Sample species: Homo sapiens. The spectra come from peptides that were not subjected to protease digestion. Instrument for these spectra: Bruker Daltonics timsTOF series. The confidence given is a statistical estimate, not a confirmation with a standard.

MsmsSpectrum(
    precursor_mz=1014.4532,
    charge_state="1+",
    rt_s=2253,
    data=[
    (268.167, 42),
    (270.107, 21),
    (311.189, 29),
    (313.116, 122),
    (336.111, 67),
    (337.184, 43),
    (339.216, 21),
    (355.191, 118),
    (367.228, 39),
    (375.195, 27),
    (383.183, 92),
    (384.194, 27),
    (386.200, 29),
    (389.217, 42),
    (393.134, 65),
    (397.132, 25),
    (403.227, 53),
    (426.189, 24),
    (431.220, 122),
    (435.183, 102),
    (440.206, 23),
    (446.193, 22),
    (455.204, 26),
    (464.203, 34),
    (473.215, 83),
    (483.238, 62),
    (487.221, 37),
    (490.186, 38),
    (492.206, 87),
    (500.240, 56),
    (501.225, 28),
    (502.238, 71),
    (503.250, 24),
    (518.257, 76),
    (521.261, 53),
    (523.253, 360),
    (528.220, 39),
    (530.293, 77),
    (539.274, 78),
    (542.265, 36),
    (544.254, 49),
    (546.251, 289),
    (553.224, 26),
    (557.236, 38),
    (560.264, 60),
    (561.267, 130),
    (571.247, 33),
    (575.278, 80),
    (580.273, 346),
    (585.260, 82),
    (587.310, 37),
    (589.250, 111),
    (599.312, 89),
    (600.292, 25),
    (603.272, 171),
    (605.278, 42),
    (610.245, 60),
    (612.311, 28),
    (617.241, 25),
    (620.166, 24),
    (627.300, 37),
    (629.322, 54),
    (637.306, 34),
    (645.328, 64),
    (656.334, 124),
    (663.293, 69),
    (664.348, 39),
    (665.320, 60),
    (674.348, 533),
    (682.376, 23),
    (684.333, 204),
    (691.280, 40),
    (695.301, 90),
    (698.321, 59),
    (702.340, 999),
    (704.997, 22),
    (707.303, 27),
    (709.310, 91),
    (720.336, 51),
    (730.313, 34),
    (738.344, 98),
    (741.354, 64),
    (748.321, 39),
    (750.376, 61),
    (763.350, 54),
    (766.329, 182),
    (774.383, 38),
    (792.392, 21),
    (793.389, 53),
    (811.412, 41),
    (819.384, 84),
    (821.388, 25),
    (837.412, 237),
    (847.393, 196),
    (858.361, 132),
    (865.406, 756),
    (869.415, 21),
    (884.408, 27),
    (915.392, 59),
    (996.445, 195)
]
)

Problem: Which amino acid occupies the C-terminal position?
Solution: That is methionine (M).

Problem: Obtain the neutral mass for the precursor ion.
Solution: The expression (m/z − 1.00728) × 1 evaluates to 1013.446 Da.

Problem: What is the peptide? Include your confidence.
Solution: VGYDGPIYM (prob. 99%)

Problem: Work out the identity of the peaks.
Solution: 702.340 (b7) | 865.406 (b8) | 674.348 (a7) | 523.253 (y4) | 580.273 (y5) | 837.412 (a8) | 684.333 (b7-H2O) | 847.393 (b8-H2O) | 996.445 (precursor-H2O) | 858.361 (y7) | 561.267 (a6) | 313.116 (y2) | 431.220 (internal GPIY) | 589.250 (b6) | 435.183 (b4) | 383.183 (internal DGPI) | 695.301 (y6) | 492.206 (b5) | 336.111 (internal GYD) | 393.134 (internal GYDG) | 915.392 (y8) | 268.167 (internal GPI) | 464.203 (a5) | 571.247 (b6-H2O) | 270.107 (internal DGP)

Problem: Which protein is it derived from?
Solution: Integrator complex subunit 11 (INTS11, Q5TA45), residues 84 to 92.

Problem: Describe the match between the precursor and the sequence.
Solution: Calc. m/z 1014.4601, error -6.8 ppm.